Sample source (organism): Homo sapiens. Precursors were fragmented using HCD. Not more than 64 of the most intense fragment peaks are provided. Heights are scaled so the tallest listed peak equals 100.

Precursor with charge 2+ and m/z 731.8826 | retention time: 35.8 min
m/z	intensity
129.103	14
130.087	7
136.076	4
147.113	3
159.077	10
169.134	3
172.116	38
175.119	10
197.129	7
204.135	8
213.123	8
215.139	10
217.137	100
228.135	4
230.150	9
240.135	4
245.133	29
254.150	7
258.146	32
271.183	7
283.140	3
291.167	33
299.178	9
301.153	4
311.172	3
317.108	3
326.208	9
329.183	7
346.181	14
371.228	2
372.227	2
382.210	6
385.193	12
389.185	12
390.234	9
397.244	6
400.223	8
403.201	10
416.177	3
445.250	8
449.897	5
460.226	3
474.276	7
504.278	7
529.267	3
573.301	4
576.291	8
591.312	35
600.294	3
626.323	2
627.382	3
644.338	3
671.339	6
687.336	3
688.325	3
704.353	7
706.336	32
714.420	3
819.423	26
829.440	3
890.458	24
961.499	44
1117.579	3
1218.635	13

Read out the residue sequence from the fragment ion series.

From precursor m/z 731.8826 and charge 2+, the neutral mass comes to 1461.751 Da.

In the y series, reading runs from the C-terminus and begins at water plus a proton (19.018):
y1 147.113: +128.095 = K
y2 204.135: +57.022 = G
y3 291.167: +87.032 = S
y4 390.234: +99.067 = V
y5 504.278: +114.044 = N
y6 591.312: +87.034 = S
y7 706.336: +115.024 = D
y8 819.423: +113.087 = L/I
y9 890.458: +71.035 = A
y10 961.499: +71.041 = A
y12 1117.579: +156.080 = perhaps G + V (order unknown)
y13 1218.635: +101.056 = T
From the end of the y ladder to the whole peptide (MH+): 244.12 = perhaps F + P, or L/I + M (order unknown)

The b-ion series, read from the N-terminus, with a start of 1.007 (one proton):
b2 245.133: +244.126 = perhaps F + P, or L/I + M (order unknown)
b3 346.181: +101.048 = T
b4 403.201: +57.020 = G
b6 573.301: +170.100 = perhaps A + V, or G + L/I (order unknown)
b7 644.338: +71.037 = A

Across the two ladders, b 403.201 to the complement of y 961.499: 99.07 = V

Partial sequence: <244.126>TGVAALDSNVSGK. L stands for leucine or isoleucine, which have the same mass.

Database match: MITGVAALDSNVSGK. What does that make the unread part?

Gap 244.126 -> MI (244.125)
Calculated mass 1461.750 Da; observed 1461.751 Da.

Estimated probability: 99%
Assignments:
- y1, 147.113
- y2, 204.135
- y3, 291.167
- y4, 390.234
- y5, 504.278
- y6, 591.312
- y7, 706.336
- y8, 819.423
- y9, 890.458
- y10, 961.499
- y12, 1117.579
- y13, 1218.635
- b2, 245.133
- b3, 346.181
- b4, 403.201
- b6, 573.301
- b7, 644.338
- y1-H2O, 129.103
- y1-NH3, 130.087
- y4-H2O, 372.227
- y7-H2O, 688.325
- b4-H2O, 385.193
- a2, 217.137
- internal-TG, 159.077
- internal-IT-H2O, 197.129
- internal-IT, 215.139
- internal-GVA, 228.135
- internal-TGV-H2O, 240.135
- internal-TGV, 258.146
- internal-SNV-H2O, 283.140
- internal-SNV, 301.153
- internal-DSN, 317.108
- internal-TGVA, 329.183
- internal-ITGV, 371.228
- internal-DSNV, 416.177